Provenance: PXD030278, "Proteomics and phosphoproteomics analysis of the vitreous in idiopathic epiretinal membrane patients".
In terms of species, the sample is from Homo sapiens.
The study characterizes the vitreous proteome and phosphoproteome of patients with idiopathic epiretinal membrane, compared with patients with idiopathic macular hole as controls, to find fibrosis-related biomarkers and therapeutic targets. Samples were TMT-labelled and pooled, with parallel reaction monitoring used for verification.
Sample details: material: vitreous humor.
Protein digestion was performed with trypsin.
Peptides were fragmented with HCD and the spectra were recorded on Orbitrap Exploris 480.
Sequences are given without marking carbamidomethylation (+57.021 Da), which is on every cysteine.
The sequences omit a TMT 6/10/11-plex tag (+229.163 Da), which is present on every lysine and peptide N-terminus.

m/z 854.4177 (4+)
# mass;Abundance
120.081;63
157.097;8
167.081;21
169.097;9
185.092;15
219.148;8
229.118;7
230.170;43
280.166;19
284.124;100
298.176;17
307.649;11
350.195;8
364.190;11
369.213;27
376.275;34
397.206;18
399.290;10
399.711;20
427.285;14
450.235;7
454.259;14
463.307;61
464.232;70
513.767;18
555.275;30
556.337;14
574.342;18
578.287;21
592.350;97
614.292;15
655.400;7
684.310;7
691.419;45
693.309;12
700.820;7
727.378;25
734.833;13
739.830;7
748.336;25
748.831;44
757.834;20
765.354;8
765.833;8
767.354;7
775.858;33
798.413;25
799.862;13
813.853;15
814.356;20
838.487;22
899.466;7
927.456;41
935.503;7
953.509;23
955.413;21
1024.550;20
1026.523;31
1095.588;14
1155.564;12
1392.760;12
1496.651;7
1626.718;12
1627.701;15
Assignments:
376.275 y1 +K
463.307 y2 +S
592.350 y3 +E
691.419 y4 +V
838.487 y5 +F
953.509 y6 +D
1024.550 y7 +A
1095.588 y8 +A
1392.760 y11 +PSL
454.259 b2 +SH
614.292 b3 +C
307.649 b3++
727.378 b4 +I
364.190 b4++
798.413 b5 +A
399.711 b5++
927.456 b6 +E
464.232 b6++
1026.523 b7 +V
513.767 b7++
1155.564 b8 +E
578.287 b8++
748.336 b11++ +NDE[-18.0106]
1626.718 b12 +M
813.853 b12++
955.413 b15++ +PAD
574.342 y3-H2O
935.503 y6-H2O
684.310 b10-NH3++
739.830 b11-NH3++
899.466 a6
157.097 int PS-CO
167.081 int PS-H2O
169.097 int PA
185.092 int PS
229.118 int EV
280.166 int LPS-H2O
284.124 int PAD
298.176 int LPS
369.213 int PSLA
397.206 int PADL
555.275 int PSLAAD
120.081 immonium F
230.170 whole tag
814.356 b12++ iso1
What it could be:
  SHCIAEVENDE[-18.0106]MPADLPSLAADFVESK (0.45)
  SHCIAEVEND[-18.0106]EMPADLPSLAADFVESK (0.40)
  another sequence or form (0.15)
Positional isomers that this scan does not fully resolve.